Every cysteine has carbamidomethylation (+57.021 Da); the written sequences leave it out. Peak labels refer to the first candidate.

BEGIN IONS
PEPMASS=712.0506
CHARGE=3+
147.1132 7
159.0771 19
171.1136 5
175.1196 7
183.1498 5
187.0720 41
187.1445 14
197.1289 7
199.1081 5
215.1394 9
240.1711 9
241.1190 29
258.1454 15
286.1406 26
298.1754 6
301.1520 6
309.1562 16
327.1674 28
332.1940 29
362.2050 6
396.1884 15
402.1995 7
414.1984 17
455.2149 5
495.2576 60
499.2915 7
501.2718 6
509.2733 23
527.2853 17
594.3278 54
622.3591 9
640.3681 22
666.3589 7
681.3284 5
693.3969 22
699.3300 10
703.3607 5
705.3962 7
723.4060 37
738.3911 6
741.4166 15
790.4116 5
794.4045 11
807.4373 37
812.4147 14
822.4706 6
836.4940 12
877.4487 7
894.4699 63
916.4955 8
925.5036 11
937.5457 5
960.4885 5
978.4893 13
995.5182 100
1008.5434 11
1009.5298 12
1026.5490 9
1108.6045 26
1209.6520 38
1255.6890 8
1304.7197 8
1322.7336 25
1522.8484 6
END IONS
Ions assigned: 147.1132: y1 | 159.0771: a2 | 171.1136: int(AV) | 187.0720: b2 | 187.1445: int(LT-CO) | 197.1289: int(VP) | 199.1081: int(PT) | 215.1394: int(LT) | 258.1454: a3 | 286.1406: b3 | 298.1754: int(VPT) | 301.1520: int(SNV) | 309.1562: int(PTQ-H2O) | 327.1674: int(PTQ) | 332.1940: y3 | 402.1995: int(TSNV) | 414.1984: int(PTQS) | 495.2576: y4 | 527.2853: int(PTQSI) | 594.3278: y5 | 640.3681: int(PTQSIL) | 681.3284: b7-H2O | 693.3969: y6 | 699.3300: b7 | 790.4116: y7-NH3 | 794.4045: b8-H2O | 807.4373: y7 | 812.4147: b8 | 877.4487: y8-NH3 | 894.4699: y8 | 916.4955: y17-NH3(2+) | 925.5036: b9 | 978.4893: y9-NH3 | 995.5182: y9 | 1008.5434: b10-H2O | 1009.5298: b10-NH3 | 1026.5490: b10 | 1108.6045: y10 | 1209.6520: y11 | 1304.7197: y12-H2O | 1322.7336: y12 | 1522.8484: y14
Peptide call: N[Deamidated]AVPTQSILTITSNVVYGQK
Reliability: 98%
Alternatives: none
Modified residues: deamidation on N1; Chemical formula: C94H156N24O32; Mass error: -0.8 ppm; Share of listed intensity explained: 78%; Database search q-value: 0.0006; Observed mass: 2133.130 Da

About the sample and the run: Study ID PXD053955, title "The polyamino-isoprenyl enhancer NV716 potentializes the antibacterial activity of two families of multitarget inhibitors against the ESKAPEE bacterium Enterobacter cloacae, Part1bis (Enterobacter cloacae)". In terms of species, the sample is from Enterobacter cloacae. The sample: strain: ATCC 23355; material: cell lysate; extract: streptavidin enrichment of click-labelled proteins. Proteolytic enzyme: trypsin. The instrument used was Q Exactive Plus. Note that fragments of known charge are reported as if singly charged.